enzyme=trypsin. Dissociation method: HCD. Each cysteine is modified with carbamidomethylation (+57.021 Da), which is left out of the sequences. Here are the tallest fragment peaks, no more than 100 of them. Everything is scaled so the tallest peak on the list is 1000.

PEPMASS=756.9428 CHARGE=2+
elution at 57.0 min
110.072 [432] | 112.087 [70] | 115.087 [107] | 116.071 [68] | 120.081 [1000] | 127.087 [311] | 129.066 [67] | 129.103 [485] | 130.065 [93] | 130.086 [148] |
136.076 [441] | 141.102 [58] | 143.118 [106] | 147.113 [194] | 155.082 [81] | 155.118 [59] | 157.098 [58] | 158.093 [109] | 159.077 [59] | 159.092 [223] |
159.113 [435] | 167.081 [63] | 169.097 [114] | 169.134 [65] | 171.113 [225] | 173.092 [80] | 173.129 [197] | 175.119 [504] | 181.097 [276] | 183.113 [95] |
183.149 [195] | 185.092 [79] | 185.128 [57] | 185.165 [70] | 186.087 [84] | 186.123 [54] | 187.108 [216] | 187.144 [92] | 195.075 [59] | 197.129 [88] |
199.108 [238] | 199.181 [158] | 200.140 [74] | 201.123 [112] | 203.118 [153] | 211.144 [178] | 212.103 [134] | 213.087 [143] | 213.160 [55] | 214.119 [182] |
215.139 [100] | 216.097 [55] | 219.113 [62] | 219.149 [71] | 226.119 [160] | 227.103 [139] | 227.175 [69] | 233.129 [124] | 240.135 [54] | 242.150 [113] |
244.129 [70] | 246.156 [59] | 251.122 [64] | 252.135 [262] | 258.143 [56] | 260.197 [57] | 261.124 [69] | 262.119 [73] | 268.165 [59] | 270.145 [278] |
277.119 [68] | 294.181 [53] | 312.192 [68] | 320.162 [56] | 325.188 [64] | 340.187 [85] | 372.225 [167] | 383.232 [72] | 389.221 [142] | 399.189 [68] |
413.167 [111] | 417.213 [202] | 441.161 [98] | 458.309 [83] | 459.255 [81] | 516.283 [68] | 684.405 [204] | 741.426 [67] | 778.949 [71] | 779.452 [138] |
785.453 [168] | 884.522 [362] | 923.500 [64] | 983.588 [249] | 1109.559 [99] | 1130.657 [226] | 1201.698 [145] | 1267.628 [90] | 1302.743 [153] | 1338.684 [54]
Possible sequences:
* IPTAFVVTPELVAR [very high]
Mods: none
Precursor mass error: -0.1 ppm
Matched intensity: 34%
Bonds covered: 10 of 13
Observed mass: 1511.871 Da
Annotation: Imm-R-NH3 = 112.087 | Imm-F = 120.081 | y1-NH3 = 158.093 | y1 = 175.119 | a2 = 183.149 | b2 = 211.144 | y2 = 246.156 | int(PTA-H2O) = 252.135 | int(PTA) = 270.145 | b3-H2O = 294.181 | b3 = 312.192 | int(TAF) = 320.162 | int(PEL) = 340.187 | b4 = 383.232 | int(PTAF) = 417.213 | y4 = 458.309 | int(PTAFV) = 516.283 | y6 = 684.405 | y7 = 785.453 | y8 = 884.522 | y9 = 983.588 | y10 = 1130.657 | y11 = 1201.698 | y12 = 1302.743